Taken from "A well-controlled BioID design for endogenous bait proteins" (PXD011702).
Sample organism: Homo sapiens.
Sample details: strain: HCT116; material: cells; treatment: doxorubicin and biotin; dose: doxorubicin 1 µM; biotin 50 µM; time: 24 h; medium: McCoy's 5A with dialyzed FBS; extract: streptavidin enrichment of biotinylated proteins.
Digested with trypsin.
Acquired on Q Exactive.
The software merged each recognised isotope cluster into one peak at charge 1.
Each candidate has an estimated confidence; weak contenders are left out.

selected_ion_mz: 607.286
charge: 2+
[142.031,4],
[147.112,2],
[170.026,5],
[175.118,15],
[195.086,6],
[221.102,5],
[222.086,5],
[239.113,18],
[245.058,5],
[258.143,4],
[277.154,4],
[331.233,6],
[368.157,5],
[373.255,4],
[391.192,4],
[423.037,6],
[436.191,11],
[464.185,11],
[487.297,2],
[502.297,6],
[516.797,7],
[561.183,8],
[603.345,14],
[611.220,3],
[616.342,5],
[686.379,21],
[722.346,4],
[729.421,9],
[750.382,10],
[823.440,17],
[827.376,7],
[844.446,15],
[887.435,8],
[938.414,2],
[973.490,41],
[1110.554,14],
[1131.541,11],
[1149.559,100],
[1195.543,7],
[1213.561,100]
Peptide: [-17.0265]-QSQHM[+15.9949]TEVVR
Chance of being right: 0.90
Lower-ranked matches: -
Formula: C49H80N16O18S
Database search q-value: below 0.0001
Protein: Cellular tumor antigen p53 (TP53, P04637)
Organism: Homo sapiens
Observed mass: 1212.557 Da
Stretches of unproven order: Q1-Q3
Peak labels: 175.118 is y1 +R, 373.255 is y3 +VV, 502.297 is y4 +E, 603.345 is y5 +T, 750.382 is y6 +M[+15.9949], 887.435 is y7 +H, 464.185 is b4, 611.220 is b5 +M[+15.9949], 686.379 is y6-CH4SO, 823.440 is y7-CH4SO, 436.191 is a4, 1213.561 is parent